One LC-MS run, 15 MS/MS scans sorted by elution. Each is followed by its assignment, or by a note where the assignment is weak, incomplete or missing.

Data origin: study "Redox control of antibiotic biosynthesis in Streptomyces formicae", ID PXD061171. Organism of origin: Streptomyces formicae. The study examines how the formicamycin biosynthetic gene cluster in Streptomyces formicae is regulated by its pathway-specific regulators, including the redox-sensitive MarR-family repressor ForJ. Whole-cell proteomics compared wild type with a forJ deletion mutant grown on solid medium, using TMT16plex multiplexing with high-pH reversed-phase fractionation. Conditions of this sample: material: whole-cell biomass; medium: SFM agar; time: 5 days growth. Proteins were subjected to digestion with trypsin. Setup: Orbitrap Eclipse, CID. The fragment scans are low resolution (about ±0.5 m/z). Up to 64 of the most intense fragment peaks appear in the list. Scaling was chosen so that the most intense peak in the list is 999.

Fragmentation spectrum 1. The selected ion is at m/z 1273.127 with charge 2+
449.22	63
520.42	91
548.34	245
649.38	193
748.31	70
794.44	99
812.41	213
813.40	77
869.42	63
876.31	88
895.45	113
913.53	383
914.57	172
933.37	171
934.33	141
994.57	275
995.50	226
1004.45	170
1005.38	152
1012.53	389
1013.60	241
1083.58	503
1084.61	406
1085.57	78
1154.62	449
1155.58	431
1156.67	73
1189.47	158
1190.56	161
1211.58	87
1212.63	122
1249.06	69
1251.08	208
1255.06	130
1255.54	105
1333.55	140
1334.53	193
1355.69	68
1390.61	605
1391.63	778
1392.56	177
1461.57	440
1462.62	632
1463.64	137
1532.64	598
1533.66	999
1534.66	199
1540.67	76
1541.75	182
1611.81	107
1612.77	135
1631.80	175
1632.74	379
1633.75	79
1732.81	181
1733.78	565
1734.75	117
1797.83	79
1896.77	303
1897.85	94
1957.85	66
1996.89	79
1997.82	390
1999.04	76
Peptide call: [TMTpro]-SGVTYTVAAGGSGQAGGAC[Carbamidomethyl]GTSPAR selected as M+1
Assignment confidence: good
Could also be: [TMTpro]-SGVTYTVAAGGSGQ[Deamidated]AGGAC[Carbamidomethyl]GTSPAR - speculative
The 1 Da shift has two readings: isotope or deamidation.
Calculated monoisotopic mass: 2543.2359 Da
Measured neutral mass: 2544.239 Da (M+1 peak)
Stretches of unproven order: S1-G2, G11-S12, G13-Q14, G17-A18, C19-R25
Ions assigned for the leading candidate:
ion	m/z
b2	449.22
a3	520.42
b3	548.34
b4	649.38
y7	748.31
b5-H2O	794.44
b5	812.41
b5 iso1	813.40
y9	876.31
b6-H2O	895.45
b6	913.53
b6 iso1	914.57
y10	933.37
b7-H2O	994.57
y11	1004.45
b7	1012.53
b7 iso1	1013.60
b8	1083.58
b8 iso1	1084.61
b9	1154.62
y13	1189.47
b10	1211.58
y15	1333.55
b12	1355.69
y16	1390.61
y17	1461.57
y18	1532.64
b14	1540.67
b15	1611.81
y19	1631.80
y20	1732.81

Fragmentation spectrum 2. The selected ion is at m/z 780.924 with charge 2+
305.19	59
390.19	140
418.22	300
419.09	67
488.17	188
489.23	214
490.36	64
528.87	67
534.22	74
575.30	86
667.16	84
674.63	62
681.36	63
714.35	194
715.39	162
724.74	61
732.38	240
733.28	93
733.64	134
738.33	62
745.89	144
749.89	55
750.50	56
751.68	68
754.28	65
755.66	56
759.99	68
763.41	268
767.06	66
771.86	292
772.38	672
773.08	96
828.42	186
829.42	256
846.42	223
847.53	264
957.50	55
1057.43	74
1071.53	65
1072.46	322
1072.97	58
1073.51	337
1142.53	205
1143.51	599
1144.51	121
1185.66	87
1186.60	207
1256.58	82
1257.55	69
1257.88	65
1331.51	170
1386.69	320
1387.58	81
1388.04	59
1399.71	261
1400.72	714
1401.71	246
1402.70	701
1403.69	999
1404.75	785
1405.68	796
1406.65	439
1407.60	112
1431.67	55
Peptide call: [TMTpro]-LANENPELAER selected as M+1
Assignment confidence: firm
Calculated monoisotopic mass: 1558.8276 Da
Measured neutral mass: 1559.833 Da (M+1 peak)
Stretches of unproven order: P6-E7, E10-R11
Ions assigned:
ion	m/z
a1	390.19
b1	418.22
b1 iso1	419.09
y4	488.17
b2	489.23
b2 iso1	490.36
a3	575.30
y6 or b4-H2O	714.35
b4	732.38
b4 iso1	733.28
precursor-NH3 2+	772.38
y7 or b5-H2O	828.42
b5-NH3	829.42
b5	846.42
y8	957.50
y9	1071.53
b7	1072.46
y10	1142.53
b8	1185.66
b9	1256.58
b9 iso1	1257.55

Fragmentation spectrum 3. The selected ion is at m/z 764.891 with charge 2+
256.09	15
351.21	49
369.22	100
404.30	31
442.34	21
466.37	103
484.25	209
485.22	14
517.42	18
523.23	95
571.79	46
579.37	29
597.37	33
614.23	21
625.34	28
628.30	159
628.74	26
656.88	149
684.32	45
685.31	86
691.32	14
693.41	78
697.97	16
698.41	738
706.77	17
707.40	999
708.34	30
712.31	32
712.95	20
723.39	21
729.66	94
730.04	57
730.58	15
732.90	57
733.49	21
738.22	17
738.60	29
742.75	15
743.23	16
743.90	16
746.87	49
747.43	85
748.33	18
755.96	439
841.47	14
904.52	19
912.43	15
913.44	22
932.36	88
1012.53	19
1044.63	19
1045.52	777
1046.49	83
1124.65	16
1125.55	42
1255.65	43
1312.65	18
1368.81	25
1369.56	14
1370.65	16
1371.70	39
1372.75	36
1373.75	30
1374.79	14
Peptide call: [TMTpro]-HGC[Carbamidomethyl]GTDIPLGTP
Assignment confidence: firm
Calculated monoisotopic mass: 1527.7676 Da
Measured neutral mass: 1527.767 Da
Specificity: one end was not made by the enzyme
Stretches of unproven order: G2-T5
Ions assigned:
ion	m/z
y4-H2O	369.22
b1	442.34
y5-H2O	466.37
y5	484.25
y5 iso1	485.22
b7 2+	523.23
b8 2+	571.79
y6-H2O	579.37
y6	597.37
b9 2+	628.30
b10 2+	656.88
b4-H2O	698.41
b11 2+	707.40
y7	712.31
precursor-H2O 2+	755.96
b6	932.36
b7	1045.52
b7 iso1	1046.49
b8-NH3	1125.55
b9	1255.65

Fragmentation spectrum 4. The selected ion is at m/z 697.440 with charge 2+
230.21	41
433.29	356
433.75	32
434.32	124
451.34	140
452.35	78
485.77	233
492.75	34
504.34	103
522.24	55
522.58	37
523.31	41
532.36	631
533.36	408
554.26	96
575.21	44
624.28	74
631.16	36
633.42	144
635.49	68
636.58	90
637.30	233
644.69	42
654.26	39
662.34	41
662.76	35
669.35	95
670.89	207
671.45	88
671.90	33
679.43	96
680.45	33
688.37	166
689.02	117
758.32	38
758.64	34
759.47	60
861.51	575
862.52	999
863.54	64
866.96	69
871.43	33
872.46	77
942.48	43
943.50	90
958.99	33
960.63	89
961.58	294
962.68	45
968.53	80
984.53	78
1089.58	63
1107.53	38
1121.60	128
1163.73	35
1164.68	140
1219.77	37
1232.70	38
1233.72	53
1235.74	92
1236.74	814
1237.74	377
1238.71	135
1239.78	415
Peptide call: [TMTpro]-QVPELAK[TMTpro] selected as M+1
Assignment confidence: good
Calculated monoisotopic mass: 1391.8633 Da
Measured neutral mass: 1392.865 Da (M+1 peak)
Stretches of unproven order: P3-E4
Ions assigned:
ion	m/z
b1	433.29
y1	451.34
a2 or y2-H2O	504.34
y2	522.24
b2	532.36
y3	635.49
b4	758.32
y5	861.51
b5	871.43
y6-NH3	943.50
y6	960.63

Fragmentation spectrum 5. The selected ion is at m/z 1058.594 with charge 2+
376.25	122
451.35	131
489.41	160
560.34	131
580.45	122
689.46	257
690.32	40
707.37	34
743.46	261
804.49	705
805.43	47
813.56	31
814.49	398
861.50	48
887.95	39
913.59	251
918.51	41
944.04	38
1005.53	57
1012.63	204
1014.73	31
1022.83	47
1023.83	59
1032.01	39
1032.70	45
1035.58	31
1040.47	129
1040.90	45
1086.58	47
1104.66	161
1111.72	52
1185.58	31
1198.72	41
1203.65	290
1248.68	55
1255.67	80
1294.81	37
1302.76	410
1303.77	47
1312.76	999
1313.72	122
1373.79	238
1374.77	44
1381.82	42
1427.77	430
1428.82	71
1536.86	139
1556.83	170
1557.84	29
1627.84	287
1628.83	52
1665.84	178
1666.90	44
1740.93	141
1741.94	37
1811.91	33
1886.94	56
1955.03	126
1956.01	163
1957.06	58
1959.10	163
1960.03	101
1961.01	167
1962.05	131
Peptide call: [TMTpro]-AIAEN[Deamidated]GGSVVVAYEK[TMTpro]
Assignment confidence: firm
Calculated monoisotopic mass: 2115.1709 Da
Measured neutral mass: 2115.173 Da
Stretches of unproven order: none
Ions assigned:
ion	m/z
b1	376.25
y1	451.35
b2	489.41
b3	560.34
y2	580.45
b4	689.46
b4 iso1	690.32
y3	743.46
b5	804.49
b5 iso1	805.43
y4	814.49
b6	861.50
y5	913.59
b7	918.51
b8	1005.53
y6	1012.63
b9-H2O	1086.58
b9	1104.66
y7	1111.72
b10-H2O	1185.58
y8	1198.72
b10	1203.65
y9	1255.67
y10-H2O	1294.81
b11	1302.76
b11 iso1	1303.77
y10	1312.76
y10 iso1	1313.72
b12	1373.79
b12 iso1	1374.77
y11	1427.77
y11 iso1	1428.82
b13	1536.86
y12	1556.83
y12 iso1	1557.84
y13	1627.84
y13 iso1	1628.83
b14	1665.84
b14 iso1	1666.90
y14	1740.93
y14 iso1	1741.94

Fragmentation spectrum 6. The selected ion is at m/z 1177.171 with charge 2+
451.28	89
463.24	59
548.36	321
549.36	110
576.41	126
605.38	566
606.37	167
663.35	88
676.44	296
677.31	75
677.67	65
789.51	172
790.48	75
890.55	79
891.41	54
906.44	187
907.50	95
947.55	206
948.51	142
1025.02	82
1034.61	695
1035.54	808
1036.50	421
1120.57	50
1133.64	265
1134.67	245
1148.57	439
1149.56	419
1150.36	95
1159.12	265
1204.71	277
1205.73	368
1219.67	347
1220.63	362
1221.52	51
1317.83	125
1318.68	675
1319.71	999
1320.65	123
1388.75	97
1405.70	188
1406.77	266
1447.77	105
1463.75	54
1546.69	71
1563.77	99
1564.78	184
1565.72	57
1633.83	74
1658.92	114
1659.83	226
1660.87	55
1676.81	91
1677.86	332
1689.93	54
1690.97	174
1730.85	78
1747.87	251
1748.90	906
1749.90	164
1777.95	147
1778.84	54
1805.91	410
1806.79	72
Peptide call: [TMTpro]-GTLSGGEEIAVSGTLAGPK[TMTpro] selected as M+1
Assignment confidence: firm
Calculated monoisotopic mass: 2351.3193 Da
Measured neutral mass: 2352.327 Da (M+1 peak)
Stretches of unproven order: G1-T2, G5-E7, G17-P18
Ions assigned:
ion	m/z
y1	451.28
b2	463.24
y2 or a3	548.36
b3	576.41
y3	605.38
y3 iso1	606.37
b4	663.35
y4	676.44
y4 iso1	677.31
y5	789.51
y5 iso1	790.48
y6	890.55
y6 iso1	891.41
b7	906.44
b7 iso1	907.50
y7	947.55
y7 iso1	948.51
y8	1034.61
b8	1035.54
b8 iso1	1036.50
a9	1120.57
y9	1133.64
b9	1148.57
y10	1204.71
b10	1219.67
y11	1317.83
b11	1318.68
b12	1405.70
b14-NH3	1546.69
b14	1563.77
b15-H2O	1658.92
b15	1676.81
y15	1689.93
b16-NH3	1730.85
b16	1747.87

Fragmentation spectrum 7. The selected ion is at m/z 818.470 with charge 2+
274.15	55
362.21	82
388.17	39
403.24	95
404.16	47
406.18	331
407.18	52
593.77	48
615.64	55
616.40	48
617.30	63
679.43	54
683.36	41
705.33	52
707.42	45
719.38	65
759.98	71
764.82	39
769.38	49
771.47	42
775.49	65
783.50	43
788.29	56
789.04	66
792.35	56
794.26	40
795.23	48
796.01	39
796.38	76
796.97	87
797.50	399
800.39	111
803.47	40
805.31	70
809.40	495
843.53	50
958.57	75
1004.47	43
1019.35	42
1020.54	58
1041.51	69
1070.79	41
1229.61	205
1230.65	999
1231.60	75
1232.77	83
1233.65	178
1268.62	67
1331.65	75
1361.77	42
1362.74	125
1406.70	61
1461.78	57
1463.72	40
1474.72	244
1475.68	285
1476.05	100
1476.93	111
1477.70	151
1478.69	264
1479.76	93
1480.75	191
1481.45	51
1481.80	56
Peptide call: [TMTpro]-TPLTLTVSDEVR selected as M+1
Assignment confidence: tentative
Measured neutral mass: 1634.925 Da (M+1 peak)
Ions assigned:
ion	m/z
y2	274.15
y3	403.24
b1	406.18
b1 iso1	407.18
y7-NH3	788.29
y7	805.31
precursor-H2O 2+	809.40
y11	1229.61
b9	1232.77
b10	1361.77

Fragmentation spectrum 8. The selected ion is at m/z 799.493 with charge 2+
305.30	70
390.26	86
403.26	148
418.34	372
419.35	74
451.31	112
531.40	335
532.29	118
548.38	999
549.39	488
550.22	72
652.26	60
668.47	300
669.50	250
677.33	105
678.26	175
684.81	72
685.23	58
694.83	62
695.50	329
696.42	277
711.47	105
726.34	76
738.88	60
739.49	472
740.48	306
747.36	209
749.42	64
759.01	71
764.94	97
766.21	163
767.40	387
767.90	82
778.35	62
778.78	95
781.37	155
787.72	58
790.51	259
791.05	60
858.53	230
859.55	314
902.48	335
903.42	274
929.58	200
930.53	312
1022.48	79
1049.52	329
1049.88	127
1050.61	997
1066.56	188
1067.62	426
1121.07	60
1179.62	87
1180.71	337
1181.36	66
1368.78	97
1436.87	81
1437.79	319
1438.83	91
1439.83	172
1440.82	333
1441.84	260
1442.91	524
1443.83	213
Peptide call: [TMTpro]-LLHAYFPK[TMTpro] selected as M+1
Assignment confidence: firm
Calculated monoisotopic mass: 1595.9685 Da
Measured neutral mass: 1596.971 Da (M+1 peak)
Stretches of unproven order: none
Ions assigned:
ion	m/z
a1	390.26
b1	418.34
b1 iso1	419.35
y1	451.31
b2	531.40
b2 iso1	532.29
y2	548.38
y2 iso1	549.39
b3	668.47
y3	695.50
a4	711.47
b4	739.49
y4	858.53
b5	902.48
y5	929.58
b6	1049.52
y6	1066.56
y7	1179.62

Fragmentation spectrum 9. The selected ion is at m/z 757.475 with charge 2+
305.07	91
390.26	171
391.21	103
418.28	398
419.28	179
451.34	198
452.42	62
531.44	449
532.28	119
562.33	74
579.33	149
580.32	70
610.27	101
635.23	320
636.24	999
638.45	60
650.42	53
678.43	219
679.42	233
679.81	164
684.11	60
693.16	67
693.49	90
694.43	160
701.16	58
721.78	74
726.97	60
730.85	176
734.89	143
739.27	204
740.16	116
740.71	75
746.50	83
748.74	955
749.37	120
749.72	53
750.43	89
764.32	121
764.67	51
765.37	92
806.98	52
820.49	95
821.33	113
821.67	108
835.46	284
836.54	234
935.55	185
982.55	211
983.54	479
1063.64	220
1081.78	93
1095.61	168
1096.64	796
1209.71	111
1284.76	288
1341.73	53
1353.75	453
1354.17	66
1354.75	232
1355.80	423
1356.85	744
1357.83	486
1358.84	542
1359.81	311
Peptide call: [TMTpro]-LLFAANQK[TMTpro] selected as M+1
Assignment confidence: fair
Could also be: [TMTpro]-LLFAAN[Deamidated]QK[TMTpro] - speculative
The 1 Da shift has two readings: isotope or deamidation.
Measured neutral mass: 1512.935 Da (M+1 peak)
Ions assigned for the leading candidate:
ion	m/z
a1	390.26
b1	418.28
y1	451.34
y1 iso1	452.42
b2	531.44
b2 iso1	532.28
y2-NH3	562.33
y2	579.33
y2 iso1	580.32
a3	650.42
b3	678.43
y3	693.49
b4	749.37
y4	764.32
b5	820.49
y5	835.46
y6	982.55
y7	1095.61

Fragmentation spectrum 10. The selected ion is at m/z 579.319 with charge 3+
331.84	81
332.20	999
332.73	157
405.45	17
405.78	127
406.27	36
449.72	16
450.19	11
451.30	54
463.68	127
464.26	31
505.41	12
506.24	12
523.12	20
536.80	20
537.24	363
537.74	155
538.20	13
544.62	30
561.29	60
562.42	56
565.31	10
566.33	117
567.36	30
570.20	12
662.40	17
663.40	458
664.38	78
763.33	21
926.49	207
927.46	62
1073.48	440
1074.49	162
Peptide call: [TMTpro]-TLEDYFPN[Deamidated]K[TMTpro]
Assignment confidence: firm
Calculated monoisotopic mass: 1734.9325 Da
Measured neutral mass: 1734.935 Da
Stretches of unproven order: L2-E3
Ions assigned:
ion	m/z
y3 2+	332.20
y4 2+	405.78
b1	406.27
y1	451.30
b5 2+	463.68
b6 2+	537.24
y6 2+	544.62
y2	566.33
y2 iso1	567.36
y3	663.40
y3 iso1	664.38
b4	763.33
b5	926.49
b5 iso1	927.46
b6	1073.48
b6 iso1	1074.49

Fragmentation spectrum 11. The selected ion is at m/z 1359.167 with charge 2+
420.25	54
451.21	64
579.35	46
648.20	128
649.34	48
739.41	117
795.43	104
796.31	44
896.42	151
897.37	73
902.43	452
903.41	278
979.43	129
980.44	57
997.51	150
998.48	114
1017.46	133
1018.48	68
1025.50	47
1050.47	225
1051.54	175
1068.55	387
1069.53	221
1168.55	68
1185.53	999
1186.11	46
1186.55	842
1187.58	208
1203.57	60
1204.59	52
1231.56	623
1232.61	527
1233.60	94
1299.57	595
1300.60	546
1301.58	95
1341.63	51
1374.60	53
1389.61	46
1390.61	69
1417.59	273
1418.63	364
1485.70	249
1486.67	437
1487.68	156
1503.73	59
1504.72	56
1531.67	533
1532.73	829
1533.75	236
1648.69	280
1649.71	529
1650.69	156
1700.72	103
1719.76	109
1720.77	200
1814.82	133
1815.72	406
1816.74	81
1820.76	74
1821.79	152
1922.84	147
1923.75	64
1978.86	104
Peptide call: [TMTpro]-DVEFTTAYWNPADYC[Carbamidomethyl]QK[TMTpro] selected as M+1
Assignment confidence: tentative
Could also be: [TMTpro]-DVEFTTAYWN[Deamidated]PADYC[Carbamidomethyl]QK[TMTpro] - tentative
The 1 Da shift has two readings: isotope or deamidation.
Measured neutral mass: 2716.319 Da (M+1 peak)
Ions assigned for the leading candidate:
ion	m/z
b1	420.25
y1	451.21
y2	579.35
b3	648.20
b3 iso1	649.34
y3	739.41
b4	795.43
b4 iso1	796.31
b5	896.42
b5 iso1	897.37
y4	902.43
y4 iso1	903.41
b6-H2O	979.43
b6	997.51
b6 iso1	998.48
y5	1017.46
y5 iso1	1018.48
b7-H2O	1050.47
b7-H2O iso1	1051.54
b7	1068.55
b7 iso1	1069.53
y7-NH3	1168.55
y7	1185.53
a8	1203.57
b8	1231.56
b8 iso1	1232.61
y8	1299.57
y8 iso1	1300.60
a9	1389.61
b9	1417.59
y9	1485.70
a10	1503.73
b10	1531.67
y10	1648.69
y11	1719.76
b13	1814.82
y12	1820.76

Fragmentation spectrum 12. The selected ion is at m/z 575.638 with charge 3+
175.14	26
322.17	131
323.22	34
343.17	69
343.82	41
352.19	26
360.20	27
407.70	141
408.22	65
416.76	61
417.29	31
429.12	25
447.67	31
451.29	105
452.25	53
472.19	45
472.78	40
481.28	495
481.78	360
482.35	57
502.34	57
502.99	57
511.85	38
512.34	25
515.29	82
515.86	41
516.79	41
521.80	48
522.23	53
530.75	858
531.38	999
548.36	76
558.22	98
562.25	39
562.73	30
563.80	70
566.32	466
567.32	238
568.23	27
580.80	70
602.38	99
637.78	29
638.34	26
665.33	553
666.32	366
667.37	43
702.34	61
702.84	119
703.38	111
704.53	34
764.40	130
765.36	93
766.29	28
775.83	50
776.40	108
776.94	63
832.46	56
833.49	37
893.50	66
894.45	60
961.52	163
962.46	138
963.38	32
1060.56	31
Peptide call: [TMTpro]-PSLTEEVVDEFR
Assignment confidence: firm
Calculated monoisotopic mass: 1723.8953 Da
Measured neutral mass: 1723.892 Da
Stretches of unproven order: P1-L3
Ions assigned:
ion	m/z
y1	175.14
y2	322.17
y3	451.29
b6 2+	481.28
y8 2+	511.85
b7-H2O 2+	521.80
b7 2+	530.75
y9 2+	562.25
y4	566.32
b3	602.38
y5	665.33
b10 2+	702.84
b4	703.38
b4 iso1	704.53
y6	764.40
b5	832.46
b5 iso1	833.49
y7	893.50
b6	961.52
b7	1060.56

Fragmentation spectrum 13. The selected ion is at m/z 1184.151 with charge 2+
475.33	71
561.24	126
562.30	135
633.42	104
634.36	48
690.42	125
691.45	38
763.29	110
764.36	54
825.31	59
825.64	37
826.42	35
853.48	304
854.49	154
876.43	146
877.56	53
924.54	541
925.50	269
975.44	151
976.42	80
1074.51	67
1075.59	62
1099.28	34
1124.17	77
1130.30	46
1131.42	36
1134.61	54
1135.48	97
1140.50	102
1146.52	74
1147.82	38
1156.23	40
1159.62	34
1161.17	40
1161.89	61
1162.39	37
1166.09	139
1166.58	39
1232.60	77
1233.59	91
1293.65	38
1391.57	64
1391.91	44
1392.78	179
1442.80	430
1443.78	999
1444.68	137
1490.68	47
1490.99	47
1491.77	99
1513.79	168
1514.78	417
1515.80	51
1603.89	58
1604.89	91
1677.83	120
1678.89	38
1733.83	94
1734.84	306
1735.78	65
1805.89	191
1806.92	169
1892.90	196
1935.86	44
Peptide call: [TMTpro]-GLSAGYAPLSAVVLSDEVSAR selected as M+1
Assignment confidence: firm
Calculated monoisotopic mass: 2365.2814 Da
Measured neutral mass: 2366.287 Da (M+1 peak)
Stretches of unproven order: G1-L2, P8-L9, S10-A11, S15-D16, E17-R21
Ions assigned:
ion	m/z
b2	475.33
y5	561.24
b3	562.30
b4	633.42
b4 iso1	634.36
b5	690.42
b5 iso1	691.45
y7	763.29
y7 iso1	764.36
a6	825.31
b6	853.48
b6 iso1	854.49
y8	876.43
y8 iso1	877.56
b7	924.54
b7 iso1	925.50
y9	975.44
y9 iso1	976.42
y10	1074.51
b9	1134.61
y12	1232.60
b12	1391.91
y14	1442.80
b13	1490.99
y15	1513.79
b14	1603.89
y17	1733.83
b16	1805.89
b16 iso1	1806.92

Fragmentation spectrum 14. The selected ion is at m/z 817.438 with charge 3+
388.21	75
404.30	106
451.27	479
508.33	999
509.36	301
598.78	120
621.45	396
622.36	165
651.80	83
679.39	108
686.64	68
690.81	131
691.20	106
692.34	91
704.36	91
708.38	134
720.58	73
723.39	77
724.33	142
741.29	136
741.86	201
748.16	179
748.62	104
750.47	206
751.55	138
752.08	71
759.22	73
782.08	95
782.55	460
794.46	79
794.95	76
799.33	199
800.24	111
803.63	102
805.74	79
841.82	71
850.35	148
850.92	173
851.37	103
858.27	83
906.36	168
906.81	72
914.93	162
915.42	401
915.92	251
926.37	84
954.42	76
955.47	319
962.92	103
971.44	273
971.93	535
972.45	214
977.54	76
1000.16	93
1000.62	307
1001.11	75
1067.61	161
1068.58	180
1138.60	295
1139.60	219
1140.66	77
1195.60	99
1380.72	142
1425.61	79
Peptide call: [TMTpro]-VAMN[Deamidated]SFLAGGGDGFAELGK[TMTpro]
Assignment confidence: tentative
Could also be: [TMTpro]-VAMNSFLAGGGDGFAELGK[TMTpro] selected as M+1 - speculative
The 1 Da shift has two readings: isotope or deamidation.
Measured neutral mass: 2449.292 Da
Ions assigned for the leading candidate:
ion	m/z
b1	404.30
y1	451.27
y2	508.33
y2 iso1	509.36
b9 2+	598.78
y3	621.45
y3 iso1	622.36
b4-NH3 or b12-H2O 2+	704.36
b13 2+	741.86
y13 2+	748.62
y4	750.47
b15-H2O 2+	841.82
b15 2+	850.92
b16 2+	915.42
b6	955.47
b17-H2O 2+	962.92
b17 2+	971.93
b18 2+	1000.62
b7	1068.58
b12	1425.61

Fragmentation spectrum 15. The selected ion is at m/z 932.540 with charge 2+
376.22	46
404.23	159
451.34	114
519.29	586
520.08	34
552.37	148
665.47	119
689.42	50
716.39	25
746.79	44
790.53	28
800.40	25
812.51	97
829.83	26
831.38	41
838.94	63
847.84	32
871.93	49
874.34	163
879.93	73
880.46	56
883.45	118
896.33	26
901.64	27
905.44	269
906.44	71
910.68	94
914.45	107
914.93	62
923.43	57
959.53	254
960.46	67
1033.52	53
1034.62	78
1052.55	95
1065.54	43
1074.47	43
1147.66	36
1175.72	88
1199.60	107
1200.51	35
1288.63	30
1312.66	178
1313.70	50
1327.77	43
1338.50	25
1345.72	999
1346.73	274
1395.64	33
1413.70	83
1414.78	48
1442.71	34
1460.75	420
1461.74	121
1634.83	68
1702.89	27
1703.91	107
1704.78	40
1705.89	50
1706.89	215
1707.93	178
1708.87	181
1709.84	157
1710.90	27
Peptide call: [TMTpro]-VN[Deamidated]GLTDFFLTK[TMTpro]
Assignment confidence: firm
Calculated monoisotopic mass: 1863.0639 Da
Measured neutral mass: 1863.065 Da
Stretches of unproven order: none
Ions assigned:
ion	m/z
a1	376.22
b1	404.23
y1	451.34
b2	519.29
y2	552.37
y3	665.47
b4	689.42
b5	790.53
y4	812.51
b6	905.44
b6 iso1	906.44
precursor-H2O 2+	923.43
y5	959.53
y5 iso1	960.46
b7-H2O	1034.62
b7	1052.55
y6	1074.47
y7	1175.72
b8	1199.60
b8 iso1	1200.51
y8	1288.63
b9	1312.66
b9 iso1	1313.70
y9-H2O	1327.77
y9	1345.72
y9 iso1	1346.73
b10-H2O	1395.64
b10	1413.70
b10 iso1	1414.78
y10-H2O	1442.71
y10	1460.75
y10 iso1	1461.74